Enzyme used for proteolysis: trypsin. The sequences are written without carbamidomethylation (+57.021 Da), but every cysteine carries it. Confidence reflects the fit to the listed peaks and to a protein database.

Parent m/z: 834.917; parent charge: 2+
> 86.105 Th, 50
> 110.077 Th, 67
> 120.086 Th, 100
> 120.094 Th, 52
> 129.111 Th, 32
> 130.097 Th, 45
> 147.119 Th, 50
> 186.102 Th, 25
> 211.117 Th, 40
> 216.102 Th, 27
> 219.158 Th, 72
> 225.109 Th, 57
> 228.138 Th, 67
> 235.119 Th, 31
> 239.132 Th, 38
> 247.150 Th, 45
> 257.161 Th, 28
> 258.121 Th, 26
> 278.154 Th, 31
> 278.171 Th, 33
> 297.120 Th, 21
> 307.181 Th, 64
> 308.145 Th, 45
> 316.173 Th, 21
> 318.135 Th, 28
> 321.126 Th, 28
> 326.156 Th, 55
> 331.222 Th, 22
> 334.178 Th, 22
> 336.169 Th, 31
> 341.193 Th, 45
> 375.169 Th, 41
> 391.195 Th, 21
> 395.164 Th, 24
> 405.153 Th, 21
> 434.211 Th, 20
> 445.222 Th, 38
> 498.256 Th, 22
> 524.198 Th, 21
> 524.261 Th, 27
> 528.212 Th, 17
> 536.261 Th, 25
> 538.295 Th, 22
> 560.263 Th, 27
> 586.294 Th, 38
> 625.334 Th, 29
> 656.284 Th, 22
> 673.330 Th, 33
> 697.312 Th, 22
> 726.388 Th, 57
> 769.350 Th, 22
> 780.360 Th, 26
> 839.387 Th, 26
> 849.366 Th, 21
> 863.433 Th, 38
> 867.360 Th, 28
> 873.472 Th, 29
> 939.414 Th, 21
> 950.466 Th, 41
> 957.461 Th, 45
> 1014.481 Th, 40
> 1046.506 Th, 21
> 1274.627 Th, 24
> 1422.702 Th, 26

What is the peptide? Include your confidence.
VFSGTLNSHTSFLMK (confidence 99%)

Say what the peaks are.
278.154 is y2, 538.295 is y4, 625.334 is y5, 726.388 is y6, 863.433 is y7, 950.466 is y8, 1422.702 is y13, 247.150 is b2, 334.178 is b3, 391.195 is b4, 1046.506 is y9-H2O, 524.261 is y9-NH3++, 316.173 is b3-H2O

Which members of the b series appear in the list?
b2, b3 and b4.

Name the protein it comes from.
Copper-transporting ATPase (copA, O08462, Helicobacter pylori), residues 296 to 310; it is shared, with other genes numbering 7.